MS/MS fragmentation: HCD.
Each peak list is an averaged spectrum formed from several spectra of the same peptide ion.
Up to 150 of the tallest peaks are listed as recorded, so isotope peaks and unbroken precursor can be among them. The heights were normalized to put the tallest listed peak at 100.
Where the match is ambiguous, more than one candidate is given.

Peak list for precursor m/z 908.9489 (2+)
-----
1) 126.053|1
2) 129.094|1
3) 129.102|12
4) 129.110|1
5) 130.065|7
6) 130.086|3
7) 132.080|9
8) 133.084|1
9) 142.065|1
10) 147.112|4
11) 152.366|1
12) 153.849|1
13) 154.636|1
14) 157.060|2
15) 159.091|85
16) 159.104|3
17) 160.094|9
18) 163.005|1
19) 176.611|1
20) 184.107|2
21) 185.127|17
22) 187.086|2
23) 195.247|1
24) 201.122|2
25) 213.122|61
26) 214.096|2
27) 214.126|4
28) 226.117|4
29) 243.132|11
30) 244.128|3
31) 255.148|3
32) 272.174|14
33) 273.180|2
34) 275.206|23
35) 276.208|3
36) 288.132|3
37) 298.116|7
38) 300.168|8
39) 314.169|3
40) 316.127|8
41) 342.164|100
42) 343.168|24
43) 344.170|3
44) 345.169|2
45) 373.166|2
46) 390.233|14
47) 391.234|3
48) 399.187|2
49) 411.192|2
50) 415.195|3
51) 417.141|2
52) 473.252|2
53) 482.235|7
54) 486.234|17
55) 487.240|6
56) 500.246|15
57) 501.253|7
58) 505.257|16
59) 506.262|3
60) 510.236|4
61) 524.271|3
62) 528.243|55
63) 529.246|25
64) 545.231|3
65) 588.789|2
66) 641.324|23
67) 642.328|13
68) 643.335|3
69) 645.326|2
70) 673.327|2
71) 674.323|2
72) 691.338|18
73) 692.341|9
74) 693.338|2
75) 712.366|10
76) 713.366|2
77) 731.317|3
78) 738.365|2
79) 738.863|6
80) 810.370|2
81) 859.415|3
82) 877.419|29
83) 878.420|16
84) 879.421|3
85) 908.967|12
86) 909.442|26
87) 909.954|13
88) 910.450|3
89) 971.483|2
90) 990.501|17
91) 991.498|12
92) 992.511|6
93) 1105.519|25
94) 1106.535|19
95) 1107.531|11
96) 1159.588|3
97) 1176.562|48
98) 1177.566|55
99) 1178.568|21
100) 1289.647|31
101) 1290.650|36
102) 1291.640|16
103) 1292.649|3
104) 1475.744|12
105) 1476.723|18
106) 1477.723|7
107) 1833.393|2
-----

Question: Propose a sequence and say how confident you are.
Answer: A[+27.9949]LEWLADIWWDDKK - 0.99

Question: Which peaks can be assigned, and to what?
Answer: y1 +K 147.112 | y2 +K 275.206 | y3 +D 390.233 | y4 +D 505.257 | y5 +W 691.338 | y6 +W 877.419 | y7 +I 990.501 | y8 +D 1105.519 | y9 +A 1176.562 | y9 2+ 588.789 | y10 +L 1289.647 | y10 2+ 645.326 | y11 2+ +W 738.365 | b2 +A[+27.9949]L 213.122 | b3 +E 342.164 | b4 +W 528.243 | b5 +L 641.324 | b6 +A 712.366 | y1-H2O 129.102 | y1-NH3 130.086 | y5-H2O 673.327 | b4-H2O 510.236 | a2 185.127 | a3 314.169 | a4 500.246 | internal LE 243.132 | internal DK 244.128 | internal WL-CO 272.174 | internal EW-CO 288.132 | internal EW-H2O 298.116 | internal WL 300.168 | internal EW 316.127 | internal WW-CO 345.169 | internal WW 373.166 | internal DIW 415.195 | internal WDD 417.141 | internal WLAD 486.234 | internal WDDK 545.231 | immonium W 159.091 | immonium W isotope 160.094 | b2 isotope 214.126 | internal WL-CO isotope 273.180 | y2 isotope 276.208 | b3 isotope 343.168 | b3 2nd isotope 344.170 | y3 isotope 391.234 | internal WLAD isotope 487.240 | a4 isotope 501.253 | y4 isotope 506.262 | b4 isotope 529.246 | b5 isotope 642.328 | b5 2nd isotope 643.335 | y5-H2O isotope 674.323 | y5 isotope 692.341 | y5 2nd isotope 693.338 | b6 isotope 713.366 | y6 isotope 878.420 | y6 2nd isotope 879.421 | y7 isotope 991.498 | y7 2nd isotope 992.511 | y8 isotope 1106.535 | y8 2nd isotope 1107.531 | y9 isotope 1177.566 | y9 2nd isotope 1178.568 | y10 isotope 1290.650 | y10 2nd isotope 1291.640 | y10 3rd isotope 1292.649

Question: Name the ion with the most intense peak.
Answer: That peak, m/z 342.164, is b3: the first 3 residues (ALE), charge 1+.

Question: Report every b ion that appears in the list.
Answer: b2, b3, b4, b5 and b6.